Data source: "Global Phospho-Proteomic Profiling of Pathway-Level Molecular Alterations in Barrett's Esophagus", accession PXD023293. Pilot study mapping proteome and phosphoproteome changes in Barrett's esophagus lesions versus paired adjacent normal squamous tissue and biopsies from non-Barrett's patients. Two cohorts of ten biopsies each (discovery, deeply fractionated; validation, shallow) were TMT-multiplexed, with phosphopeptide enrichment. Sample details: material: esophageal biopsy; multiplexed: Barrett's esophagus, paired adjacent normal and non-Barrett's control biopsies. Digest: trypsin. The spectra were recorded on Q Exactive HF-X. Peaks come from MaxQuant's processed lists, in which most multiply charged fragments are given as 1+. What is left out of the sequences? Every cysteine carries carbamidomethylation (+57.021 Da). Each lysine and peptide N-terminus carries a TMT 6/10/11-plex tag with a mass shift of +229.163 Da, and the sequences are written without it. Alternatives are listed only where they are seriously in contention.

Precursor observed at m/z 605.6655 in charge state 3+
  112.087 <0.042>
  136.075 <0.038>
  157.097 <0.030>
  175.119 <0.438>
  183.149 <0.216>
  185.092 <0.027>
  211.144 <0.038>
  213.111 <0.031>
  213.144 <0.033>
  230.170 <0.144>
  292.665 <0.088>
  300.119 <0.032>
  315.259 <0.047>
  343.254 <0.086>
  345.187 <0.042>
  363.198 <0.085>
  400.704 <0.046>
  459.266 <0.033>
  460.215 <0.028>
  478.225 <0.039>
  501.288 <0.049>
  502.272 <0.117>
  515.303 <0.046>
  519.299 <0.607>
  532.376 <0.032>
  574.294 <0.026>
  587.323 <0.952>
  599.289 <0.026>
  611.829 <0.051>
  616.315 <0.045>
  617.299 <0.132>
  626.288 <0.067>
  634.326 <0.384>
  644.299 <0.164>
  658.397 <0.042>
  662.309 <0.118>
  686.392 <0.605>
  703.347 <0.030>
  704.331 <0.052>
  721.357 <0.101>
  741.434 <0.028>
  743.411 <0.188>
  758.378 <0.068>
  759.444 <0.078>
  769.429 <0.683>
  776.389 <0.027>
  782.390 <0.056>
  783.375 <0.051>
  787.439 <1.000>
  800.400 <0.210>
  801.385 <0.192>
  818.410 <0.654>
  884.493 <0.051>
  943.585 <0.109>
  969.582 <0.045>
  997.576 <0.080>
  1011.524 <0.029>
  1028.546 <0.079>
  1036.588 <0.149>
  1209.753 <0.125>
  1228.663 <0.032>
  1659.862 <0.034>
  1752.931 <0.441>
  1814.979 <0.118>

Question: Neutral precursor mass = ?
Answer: The expression (m/z − 1.00728) × 3 evaluates to 1813.975 Da.

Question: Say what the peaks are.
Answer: {"imm R-17": 112.087, "internal PS-28": 157.097, "y1": 175.119, "internal PI-28": 183.149, "internal PS": 185.092, "internal PI": 211.144, "intact tag": 230.170, "internal PSD": 300.119, "a1": 315.259, "b1": 343.254, "internal STR": 345.187, "y7-18^2": 400.704, "internal DSTR": 460.215, "y4-18": 501.288, "y4-17": 502.272, "y4": 519.299, "b3": 587.323, "y5-18": 616.315, "y5-17": 617.299, "y5": 634.326, "internal PSDSTR": 644.299, "a4": 658.397, "b4": 686.392, "y6-18": 703.347, "y6-17": 704.331, "y6": 721.357, "a5": 759.444, "b5-18": 769.429, "b5": 787.439, "y7-18": 800.400, "y7-17": 801.385, "y7": 818.410, "b6": 884.493, "a7": 969.582, "b7": 997.576, "y9-17": 1011.524, "y9": 1028.546, "y11": 1228.663, "precursor": 1814.979}

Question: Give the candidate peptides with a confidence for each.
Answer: IEDVTPIPSDSTRR
Probability correct: 0.99
Lower-ranked matches: none